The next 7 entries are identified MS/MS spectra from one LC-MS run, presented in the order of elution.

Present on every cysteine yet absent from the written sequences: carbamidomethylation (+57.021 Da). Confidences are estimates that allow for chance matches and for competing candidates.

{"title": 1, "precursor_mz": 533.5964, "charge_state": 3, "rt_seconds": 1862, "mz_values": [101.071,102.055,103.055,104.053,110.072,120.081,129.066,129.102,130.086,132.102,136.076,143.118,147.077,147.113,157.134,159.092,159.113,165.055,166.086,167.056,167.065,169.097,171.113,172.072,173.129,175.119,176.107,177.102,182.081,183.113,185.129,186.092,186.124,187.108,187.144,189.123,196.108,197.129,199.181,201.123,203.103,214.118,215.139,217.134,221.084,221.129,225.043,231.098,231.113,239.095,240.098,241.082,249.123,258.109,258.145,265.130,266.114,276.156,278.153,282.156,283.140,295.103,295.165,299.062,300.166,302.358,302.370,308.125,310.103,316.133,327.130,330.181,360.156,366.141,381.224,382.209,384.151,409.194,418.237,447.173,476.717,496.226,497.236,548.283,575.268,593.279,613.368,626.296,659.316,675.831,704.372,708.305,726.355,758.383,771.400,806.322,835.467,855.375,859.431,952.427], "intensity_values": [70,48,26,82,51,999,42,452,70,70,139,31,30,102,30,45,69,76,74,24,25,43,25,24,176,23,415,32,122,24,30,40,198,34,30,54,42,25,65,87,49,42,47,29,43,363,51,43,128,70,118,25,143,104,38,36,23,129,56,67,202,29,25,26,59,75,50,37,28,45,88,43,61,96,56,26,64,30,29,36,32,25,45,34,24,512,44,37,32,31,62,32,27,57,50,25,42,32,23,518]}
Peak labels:
ion	m/z
y1 +K	147.113
y2 +M	278.153
y3 +M	409.194
y4 +S	496.226
y5 +P	593.279
y6 +D	708.305
y7 +F	855.375
y8 +P	952.427
y8++	476.717
y11++ +NGK	626.296
y12++ +V	675.831
y13++ +T	726.355
b2 +FT	249.123
y1-H2O	129.102
y1-NH3	130.086
y5-H2O	575.268
b2-H2O	231.113
b3-H2O	330.181
a2	221.129
internal NGK	300.166
internal PSM	316.133
internal PFD	360.156
internal PSMM	447.173
imm M	104.053
imm F	120.081
Top hit: FTVNGKPFDPSMMK, very strong, 99%
Precursor mass error: +2.6 ppm | Bond coverage: 11 of 13

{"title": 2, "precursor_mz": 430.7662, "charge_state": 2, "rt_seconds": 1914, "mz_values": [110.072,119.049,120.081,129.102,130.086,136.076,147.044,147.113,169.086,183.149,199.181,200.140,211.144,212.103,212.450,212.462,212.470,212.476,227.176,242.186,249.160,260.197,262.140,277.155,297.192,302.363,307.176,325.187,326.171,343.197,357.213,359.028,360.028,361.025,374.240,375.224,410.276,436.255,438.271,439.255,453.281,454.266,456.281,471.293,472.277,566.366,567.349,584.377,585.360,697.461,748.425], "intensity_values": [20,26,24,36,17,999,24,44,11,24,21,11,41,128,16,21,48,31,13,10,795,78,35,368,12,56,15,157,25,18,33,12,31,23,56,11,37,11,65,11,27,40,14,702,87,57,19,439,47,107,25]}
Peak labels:
ion	m/z
y1 +K	147.113
y2 +L	260.197
y3 +N	374.240
y4 +P	471.293
y5 +I	584.377
y6 +L	697.461
b2 +YL	277.155
y1-H2O	129.102
y1-NH3	130.086
y2-H2O	242.186
y3-NH3	357.213
y4-H2O	453.281
y4-NH3	454.266
y5-NH3	567.349
a2	249.160
internal IP-CO	183.149
internal LI-CO	199.181
internal IP	211.144
internal PN	212.103
internal LI	227.176
internal IPN	325.187
internal LIPN	438.271
imm Y	136.076
Top hit: YLIPNLK, very strong, 99%
Precursor mass error: +1.3 ppm | Bond coverage: 6 of 6

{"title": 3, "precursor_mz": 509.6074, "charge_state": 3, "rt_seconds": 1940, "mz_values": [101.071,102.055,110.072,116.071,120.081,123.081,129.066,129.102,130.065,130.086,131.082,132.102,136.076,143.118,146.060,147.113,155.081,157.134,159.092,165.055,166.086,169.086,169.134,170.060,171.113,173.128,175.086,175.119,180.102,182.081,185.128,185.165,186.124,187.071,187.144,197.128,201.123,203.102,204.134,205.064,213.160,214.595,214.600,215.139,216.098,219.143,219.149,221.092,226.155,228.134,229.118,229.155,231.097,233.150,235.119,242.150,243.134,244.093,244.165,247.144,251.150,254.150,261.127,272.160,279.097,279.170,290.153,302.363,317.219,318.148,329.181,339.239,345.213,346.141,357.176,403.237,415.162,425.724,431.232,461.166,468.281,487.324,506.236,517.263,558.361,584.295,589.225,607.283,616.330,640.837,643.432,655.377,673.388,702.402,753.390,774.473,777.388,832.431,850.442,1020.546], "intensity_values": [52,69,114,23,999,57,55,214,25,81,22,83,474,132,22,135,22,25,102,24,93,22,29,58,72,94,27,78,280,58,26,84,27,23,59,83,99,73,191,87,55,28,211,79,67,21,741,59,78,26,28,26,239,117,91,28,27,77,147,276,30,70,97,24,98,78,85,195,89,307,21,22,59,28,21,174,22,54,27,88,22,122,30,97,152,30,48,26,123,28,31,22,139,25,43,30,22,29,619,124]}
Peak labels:
ion	m/z
y1 +K	147.113
y2 +P	244.165
y3 +T	345.213
y5 +GD	517.263
y6 +V	616.330
y7 +H	753.390
y8 +P	850.442
y8++	425.724
y10 +GI	1020.546
y11++ +M[Oxidation]	584.295
y12++ +I	640.837
b2 +FV	247.144
y1-H2O	129.102
y1-NH3	130.086
y2-H2O	226.155
y8-H2O	832.431
a2	219.149
internal IM[Oxidation]G	318.148
internal IM[Oxidation]GI	431.232
internal PHVGD	506.236
internal PHVGDT	607.283
imm H	110.072
imm F	120.081
Top hit: FVIM[Oxidation]GIPHVGDTPK, very strong, 99%
Precursor mass error: +2.7 ppm | Bond coverage: 10 of 13

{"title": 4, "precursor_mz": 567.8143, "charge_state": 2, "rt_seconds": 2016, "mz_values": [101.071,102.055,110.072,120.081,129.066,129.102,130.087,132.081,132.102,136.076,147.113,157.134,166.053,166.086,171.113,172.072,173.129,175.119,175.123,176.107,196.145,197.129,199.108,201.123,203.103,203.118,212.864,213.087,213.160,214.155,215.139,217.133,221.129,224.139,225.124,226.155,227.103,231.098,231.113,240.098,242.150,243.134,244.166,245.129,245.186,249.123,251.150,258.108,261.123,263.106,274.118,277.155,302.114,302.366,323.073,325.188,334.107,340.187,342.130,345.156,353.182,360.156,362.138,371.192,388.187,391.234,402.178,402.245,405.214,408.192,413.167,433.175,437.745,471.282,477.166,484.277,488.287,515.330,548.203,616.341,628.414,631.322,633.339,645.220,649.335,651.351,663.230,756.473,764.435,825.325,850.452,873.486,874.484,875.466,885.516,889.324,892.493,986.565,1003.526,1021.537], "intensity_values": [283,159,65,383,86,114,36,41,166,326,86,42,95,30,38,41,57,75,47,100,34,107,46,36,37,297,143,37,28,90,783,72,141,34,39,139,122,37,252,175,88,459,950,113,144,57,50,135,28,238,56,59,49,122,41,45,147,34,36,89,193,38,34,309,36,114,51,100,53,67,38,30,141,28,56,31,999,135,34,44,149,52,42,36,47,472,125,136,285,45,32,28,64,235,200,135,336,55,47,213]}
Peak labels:
ion	m/z
y1 +K	147.113
y2 +P	244.166
y3 +F	391.234
y4 +P	488.287
y5 +Y	651.351
y6 +L	764.435
y7 +Q	892.493
y8 +E	1021.537
b2 +IE	243.134
b3 +Q	371.192
b4 +L	484.277
y1-H2O	129.102
y1-NH3	130.087
y2-H2O	226.155
y7-NH3	875.466
y8-H2O	1003.526
b2-H2O	225.124
b3-H2O	353.182
a2	215.139
internal QL-CO	214.155
internal PF-CO	217.133
internal EQ-H2O	240.098
internal QL	242.150
internal PF	245.129
internal EQ	258.108
internal YP	261.123
internal LY	277.155
internal QLY	405.214
internal YPF	408.192
imm Q	101.071
imm E	102.055
imm F	120.081
imm Y	136.076
Top hit: IEQLYPFPK, very strong, 99%
Precursor mass error: +1.7 ppm | Bond coverage: 8 of 8

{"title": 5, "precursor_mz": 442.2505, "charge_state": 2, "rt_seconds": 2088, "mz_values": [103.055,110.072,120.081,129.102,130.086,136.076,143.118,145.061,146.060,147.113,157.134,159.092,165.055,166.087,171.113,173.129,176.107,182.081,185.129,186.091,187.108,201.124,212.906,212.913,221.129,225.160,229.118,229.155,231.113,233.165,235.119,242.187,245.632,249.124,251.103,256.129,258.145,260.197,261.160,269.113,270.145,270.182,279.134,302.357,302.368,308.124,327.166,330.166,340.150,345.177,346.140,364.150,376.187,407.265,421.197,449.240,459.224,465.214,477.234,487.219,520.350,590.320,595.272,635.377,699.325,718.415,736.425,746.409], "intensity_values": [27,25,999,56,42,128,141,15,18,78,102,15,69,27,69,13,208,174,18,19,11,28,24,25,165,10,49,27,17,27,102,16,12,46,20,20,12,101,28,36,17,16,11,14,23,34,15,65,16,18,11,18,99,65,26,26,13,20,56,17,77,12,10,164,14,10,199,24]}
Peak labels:
ion	m/z
y1 +K	147.113
y2 +I	260.197
y3 +F	407.265
y4 +L	520.350
y5 +D	635.377
y6 +T	736.425
b2 +FT	249.124
b3 +D	364.150
b4 +L	477.234
y1-H2O	129.102
y1-NH3	130.086
y2-H2O	242.187
y6-H2O	718.415
b2-H2O	231.113
b3-H2O	346.140
b4-H2O	459.224
a2	221.129
a4	449.240
internal DL-CO	201.124
internal DL	229.118
internal LF-CO	233.165
internal LF	261.160
internal TDL	330.166
internal DLF	376.187
imm F	120.081
Top hit: FTDLFIK, very strong, 99%
Precursor mass error: +1.5 ppm | Bond coverage: 6 of 6

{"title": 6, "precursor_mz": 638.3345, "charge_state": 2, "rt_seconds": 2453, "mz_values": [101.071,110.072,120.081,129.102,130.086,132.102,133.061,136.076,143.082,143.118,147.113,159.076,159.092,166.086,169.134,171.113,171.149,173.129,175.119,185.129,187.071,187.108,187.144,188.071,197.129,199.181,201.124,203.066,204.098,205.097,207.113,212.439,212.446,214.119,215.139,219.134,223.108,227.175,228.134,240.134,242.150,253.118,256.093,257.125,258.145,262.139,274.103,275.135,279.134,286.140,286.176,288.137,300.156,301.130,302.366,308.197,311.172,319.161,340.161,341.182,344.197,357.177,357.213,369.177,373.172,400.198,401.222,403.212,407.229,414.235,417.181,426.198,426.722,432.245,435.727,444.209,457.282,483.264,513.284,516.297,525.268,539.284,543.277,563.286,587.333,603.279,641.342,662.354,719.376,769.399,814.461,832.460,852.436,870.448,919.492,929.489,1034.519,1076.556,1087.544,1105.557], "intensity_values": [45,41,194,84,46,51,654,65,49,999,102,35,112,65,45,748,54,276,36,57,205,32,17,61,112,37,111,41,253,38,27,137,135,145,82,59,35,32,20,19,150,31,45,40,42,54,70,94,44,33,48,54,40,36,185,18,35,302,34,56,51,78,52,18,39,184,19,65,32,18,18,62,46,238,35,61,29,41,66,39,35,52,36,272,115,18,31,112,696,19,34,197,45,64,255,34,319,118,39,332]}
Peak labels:
ion	m/z
y1 +K	147.113
y2 +D	262.139
y3 +G	319.161
y4 +I	432.245
y5 +M	563.286
y6 +V	662.354
y7 +G	719.376
y8 +L	832.460
y9 +S	919.492
y10 +D	1034.519
y11 +A	1105.557
b2 +GL	171.113
b3 +A	242.150
b4 +D	357.177
b5 +S	444.209
y1-H2O	129.102
y1-NH3	130.086
y4-H2O	414.235
y11-H2O	1087.544
b5-H2O	426.198
b6-H2O	539.284
a2	143.118
internal AD-CO	159.076
internal SL-CO	173.129
internal LA	185.129
internal AD	187.071
internal SL	201.124
internal DS	203.066
internal SLG-H2O	240.134
internal ADS-H2O	256.093
internal SLG	258.145
internal ADS	274.103
internal IGD	286.140
internal GVM	288.137
internal LAD	300.156
internal SLGV	357.213
internal DSLG	373.172
internal LGVM	401.222
internal MIGD	417.181
Top hit: GLADSLGVMIGDK, very strong, 99%
Precursor mass error: +0.3 ppm | Bond coverage: 11 of 12

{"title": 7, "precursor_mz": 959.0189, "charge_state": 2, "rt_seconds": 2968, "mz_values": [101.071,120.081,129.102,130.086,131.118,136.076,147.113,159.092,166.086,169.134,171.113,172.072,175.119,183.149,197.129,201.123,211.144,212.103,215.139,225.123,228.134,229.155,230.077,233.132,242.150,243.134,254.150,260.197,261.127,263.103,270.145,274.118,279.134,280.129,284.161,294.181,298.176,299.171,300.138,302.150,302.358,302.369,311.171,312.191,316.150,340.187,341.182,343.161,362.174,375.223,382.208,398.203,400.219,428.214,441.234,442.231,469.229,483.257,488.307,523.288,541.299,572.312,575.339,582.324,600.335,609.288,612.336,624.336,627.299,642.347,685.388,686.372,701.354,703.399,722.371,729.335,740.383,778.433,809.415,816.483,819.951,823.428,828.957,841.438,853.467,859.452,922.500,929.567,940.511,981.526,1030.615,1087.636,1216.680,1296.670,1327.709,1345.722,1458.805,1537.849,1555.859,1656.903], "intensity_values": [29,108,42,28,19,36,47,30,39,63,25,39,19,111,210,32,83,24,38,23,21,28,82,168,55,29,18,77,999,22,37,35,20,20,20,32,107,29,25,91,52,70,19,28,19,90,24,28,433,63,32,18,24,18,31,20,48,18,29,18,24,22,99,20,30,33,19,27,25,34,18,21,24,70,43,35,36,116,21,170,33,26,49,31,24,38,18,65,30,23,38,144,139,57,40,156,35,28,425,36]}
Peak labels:
ion	m/z
y1 +K	147.113
y2 +L	260.197
y3 +D	375.223
y4 +L	488.307
y5 +S	575.339
y6 +Q	703.399
y7 +L	816.483
y8 +I	929.567
y9 +T	1030.615
y10 +G	1087.636
y11 +E	1216.680
y12 +E	1345.722
y13 +L	1458.805
y14 +P	1555.859
y14++	778.433
y15 +T	1656.903
y15++	828.957
b2 +M[Oxidation]L	261.127
b3 +T	362.174
b5 +PL	572.312
b6 +E	701.354
y1-H2O	129.102
y1-NH3	130.086
y6-H2O	685.388
y6-NH3	686.372
y11-NH3++	600.335
y12-H2O	1327.709
y14-H2O	1537.849
y15-H2O++	819.951
b2-CH4SO	197.129
b3-CH4SO	298.176
a2	233.132
internal PL-CO	183.149
internal SL	201.123
internal PL	211.144
internal LT	215.139
internal LE-H2O	225.123
internal LQ	242.150
internal LE	243.134
internal LTP-H2O	294.181
internal LTP	312.191
internal SLD	316.150
internal PLE	340.187
internal TPLE	441.234
internal PLEE	469.229
internal PLEEGT	627.299
imm Q	101.071
Top hit: M[Oxidation]LTPLEEGTILQSLDLK, very strong, 99%
Precursor mass error: +2.9 ppm | Bond coverage: 15 of 16

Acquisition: In terms of species, the sample is from Legionella pneumophila. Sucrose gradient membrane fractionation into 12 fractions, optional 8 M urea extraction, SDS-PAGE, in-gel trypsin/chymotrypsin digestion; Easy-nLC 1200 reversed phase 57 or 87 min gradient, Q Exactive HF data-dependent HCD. Enzyme: trypsin. Dissociation method: HCD.